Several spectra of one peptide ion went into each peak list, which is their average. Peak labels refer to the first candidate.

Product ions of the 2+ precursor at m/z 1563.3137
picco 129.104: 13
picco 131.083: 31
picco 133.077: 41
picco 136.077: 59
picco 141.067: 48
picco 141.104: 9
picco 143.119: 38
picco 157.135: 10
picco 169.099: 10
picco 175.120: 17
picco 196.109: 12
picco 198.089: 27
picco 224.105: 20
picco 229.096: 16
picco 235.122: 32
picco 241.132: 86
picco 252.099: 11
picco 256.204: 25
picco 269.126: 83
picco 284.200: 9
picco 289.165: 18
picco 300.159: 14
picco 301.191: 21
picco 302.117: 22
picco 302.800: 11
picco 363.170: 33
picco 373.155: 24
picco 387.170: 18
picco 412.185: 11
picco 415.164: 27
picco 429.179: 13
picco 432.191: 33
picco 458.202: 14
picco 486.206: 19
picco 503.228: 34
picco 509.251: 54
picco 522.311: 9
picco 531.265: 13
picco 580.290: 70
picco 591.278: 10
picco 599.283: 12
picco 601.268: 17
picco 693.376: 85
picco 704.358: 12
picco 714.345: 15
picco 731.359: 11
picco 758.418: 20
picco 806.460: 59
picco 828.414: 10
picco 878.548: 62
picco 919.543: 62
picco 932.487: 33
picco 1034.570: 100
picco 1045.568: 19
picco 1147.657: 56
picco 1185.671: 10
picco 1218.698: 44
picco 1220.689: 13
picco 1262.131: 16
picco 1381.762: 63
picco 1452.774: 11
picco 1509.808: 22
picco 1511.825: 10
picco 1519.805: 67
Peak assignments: 175.120 = y1 +R; 289.165 = y3 +GG; 509.251 = y5 +GY; 580.290 = y6 +A; 693.376 = y7 +L; 806.460 = y8 +L; 919.543 = y9 +L; 1034.570 = y10 +D; 1147.657 = y11 +I; 1218.698 = y12 +A; 1381.762 = y13 +Y; 1509.808 = y15 +GA; 300.159 = int. AID; 363.170 = int. GAYA; 758.418 = int. PYDRIL; 136.077 = immonium Y
Best match: GGSPVPYDRILASRM(+15.99)GAYAIDLLLAGYGGR [0.85]
Modified residues: oxidation on M15
Intensity explained: 41%
Bonds covered: 12 of 29
Protein's organism: Escherichia coli

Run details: Origin (species): Escherichia coli. The peptide ions were fragmented by HCD.